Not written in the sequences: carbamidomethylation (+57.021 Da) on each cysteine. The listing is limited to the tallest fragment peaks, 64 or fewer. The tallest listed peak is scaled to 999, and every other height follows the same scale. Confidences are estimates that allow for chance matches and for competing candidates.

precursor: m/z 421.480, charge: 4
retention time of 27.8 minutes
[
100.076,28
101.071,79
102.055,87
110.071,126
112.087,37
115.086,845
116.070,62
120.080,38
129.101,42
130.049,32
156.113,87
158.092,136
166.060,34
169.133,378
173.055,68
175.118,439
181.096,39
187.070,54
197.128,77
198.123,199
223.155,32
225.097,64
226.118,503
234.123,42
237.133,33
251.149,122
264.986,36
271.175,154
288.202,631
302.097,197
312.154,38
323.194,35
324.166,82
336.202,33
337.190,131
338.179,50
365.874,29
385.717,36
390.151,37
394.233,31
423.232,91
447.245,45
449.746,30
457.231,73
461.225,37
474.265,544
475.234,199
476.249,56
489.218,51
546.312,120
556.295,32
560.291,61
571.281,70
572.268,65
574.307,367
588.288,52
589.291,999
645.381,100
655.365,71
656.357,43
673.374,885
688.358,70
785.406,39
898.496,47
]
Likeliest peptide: LHSHVVPQPVN(deam)GEIR
Certainty: very strong
Alternatives: none
Mods: deamidation on N11
Chemical formula: C74H119N23O22
Bond coverage: 12 of 14
Protein's organism: Homo sapiens
Order not shown by the fragments: L1-H2, G12-E13
What each peak is: 589.291 y5, 673.374 b6, 288.202 y2, 474.265 y4, 226.118 internal-PQ, 175.118 y1, 169.133 internal-VP-CO, 574.307 b5, 198.123 internal-PQ-CO, 475.234 b4, 302.097 internal-N(deam)GE, 271.175 y2-NH3, 158.092 y1-NH3, 337.190 b6(2+), 110.071 imm H, 251.149 b2, 546.312 a5, 645.381 a6, 423.232 internal-SHVV, 102.055 imm E, 324.166 internal-SHV, 101.071 imm Q, 197.128 internal-VP, 457.231 b4-H2O, 655.365 b6-H2O, 688.358 y6, 571.281 y5-H2O, 173.055 internal-N(deam)G, 572.268 y5-NH3, 225.097 internal-HS, 187.070 internal-GE, 338.179 b3, 447.245 a4, 785.406 y7, 312.154 internal-PVN(deam), 112.087 imm R-NH3, 461.225 internal-HSHV, 385.717 b7(2+), 336.202 internal-HVV, 237.133 internal-HV, 223.155 a2, 556.295 b5-H2O, 449.746 b8(2+)

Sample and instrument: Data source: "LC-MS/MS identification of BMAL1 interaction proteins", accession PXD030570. The sample was prepared from Homo sapiens. Pull-down proteins separated by gel; bands excised and in-gel digested; nanoLC (Easy nLC 1000) coupled to Q Exactive, data-dependent acquisition, MS1 resolution 70,000, m/z 300–1600. Enzyme: trypsin. MS instrument: Q Exactive | fragmentation: HCD.